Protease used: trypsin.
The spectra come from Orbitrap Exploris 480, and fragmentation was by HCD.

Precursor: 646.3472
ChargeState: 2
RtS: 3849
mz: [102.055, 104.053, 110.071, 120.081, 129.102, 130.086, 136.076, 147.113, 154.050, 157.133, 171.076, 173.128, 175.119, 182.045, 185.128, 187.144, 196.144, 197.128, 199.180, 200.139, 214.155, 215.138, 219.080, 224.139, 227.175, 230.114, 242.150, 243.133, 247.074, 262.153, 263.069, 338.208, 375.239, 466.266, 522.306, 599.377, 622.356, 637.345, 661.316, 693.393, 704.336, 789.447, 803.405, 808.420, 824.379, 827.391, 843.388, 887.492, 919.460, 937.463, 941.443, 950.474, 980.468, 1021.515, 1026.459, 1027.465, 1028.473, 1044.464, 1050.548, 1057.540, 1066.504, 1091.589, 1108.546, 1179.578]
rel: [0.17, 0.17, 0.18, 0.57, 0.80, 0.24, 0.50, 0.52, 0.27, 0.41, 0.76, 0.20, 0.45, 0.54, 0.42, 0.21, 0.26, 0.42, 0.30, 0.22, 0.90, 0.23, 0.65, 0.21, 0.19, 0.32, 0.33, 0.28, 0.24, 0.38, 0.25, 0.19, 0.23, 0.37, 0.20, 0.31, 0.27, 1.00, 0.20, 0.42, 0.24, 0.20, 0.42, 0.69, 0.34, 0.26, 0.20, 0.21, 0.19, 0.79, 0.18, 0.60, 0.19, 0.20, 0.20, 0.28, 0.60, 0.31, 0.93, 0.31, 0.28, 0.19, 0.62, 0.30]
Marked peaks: parent-H2O^2 at 637.345; y10 at 1050.548; a2 at 214.155; y1-H2O at 129.102; y9 at 937.463; y8 at 808.420; y1 at 147.113; imm Y at 136.076; y7 at 693.393; y4 at 466.266; b2 at 242.150; y6 at 622.356; y1-NH3 at 130.086; b2-H2O at 224.139; y9-H2O at 919.460; b3-NH3 at 338.208; imm E at 102.055
Best match: QILEDAGVGYVK (99%)
Modified residues: none
Chemical formula: C58H94N14O19
Calculated mass: 1290.6820 Da
Error: -1.6 ppm
Bonds covered: 7 of 11
Protein's organism: Bacteroides intestinalis
Residues whose order the peaks leave open: Q1-I2, G7-V8, G9-V11